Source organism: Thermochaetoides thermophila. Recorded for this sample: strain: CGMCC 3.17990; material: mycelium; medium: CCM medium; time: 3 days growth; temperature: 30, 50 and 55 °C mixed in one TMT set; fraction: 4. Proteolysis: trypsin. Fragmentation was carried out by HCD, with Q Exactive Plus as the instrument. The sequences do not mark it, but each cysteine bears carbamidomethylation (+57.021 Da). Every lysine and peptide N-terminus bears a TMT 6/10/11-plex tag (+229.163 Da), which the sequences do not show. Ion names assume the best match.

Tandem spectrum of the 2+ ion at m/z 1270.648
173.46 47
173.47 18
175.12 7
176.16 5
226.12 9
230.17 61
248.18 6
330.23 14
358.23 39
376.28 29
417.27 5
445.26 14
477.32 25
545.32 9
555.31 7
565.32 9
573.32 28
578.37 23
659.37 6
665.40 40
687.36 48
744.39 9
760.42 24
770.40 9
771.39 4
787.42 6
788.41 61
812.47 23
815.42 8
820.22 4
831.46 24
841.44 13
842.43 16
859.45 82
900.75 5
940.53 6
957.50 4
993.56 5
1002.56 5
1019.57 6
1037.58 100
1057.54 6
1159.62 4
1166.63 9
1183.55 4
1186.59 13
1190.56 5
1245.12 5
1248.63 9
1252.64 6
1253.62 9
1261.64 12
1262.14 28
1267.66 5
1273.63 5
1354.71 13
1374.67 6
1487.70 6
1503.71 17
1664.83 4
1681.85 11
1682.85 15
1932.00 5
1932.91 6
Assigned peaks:
- int(PQ), 226.12
- whole tag, 230.17
- a1, 330.23
- b1, 358.23
- y1, 376.28
- a2, 417.27
- b2, 445.26
- y2, 477.32
- a3, 545.32
- b3-H2O, 555.31
- b3, 573.32
- y3, 578.37
- a4, 659.37
- y4, 665.40
- b4, 687.36
- a5, 760.42
- b5-H2O, 770.40
- b5, 788.41
- y5, 812.47
- a6, 831.46
- b6-NH3, 842.43
- b6, 859.45
- y6, 940.53
- y7-H2O, 1019.57
- y7, 1037.58
- b8, 1057.54
- y8, 1166.63
- b9, 1186.59
- p-H2O 2+, 1261.64
- p-NH3 2+, 1262.14
- b10, 1273.63
- y10, 1354.71
- b11, 1374.67
- b12, 1503.71
- y13-NH3, 1664.83
- y13, 1681.85
- y13 M+1, 1682.85
Peptide: QSQNTAPTESTEPQFSTTK
How sure: 0.99
PTMs: only the fixed ones; Chemical formula: C102[13C]8H176N26[15N]2O40; From protein: UBL3-like ubiquitin domain-containing protein (CTHT_0039510, G0S4A8); Location: 16-34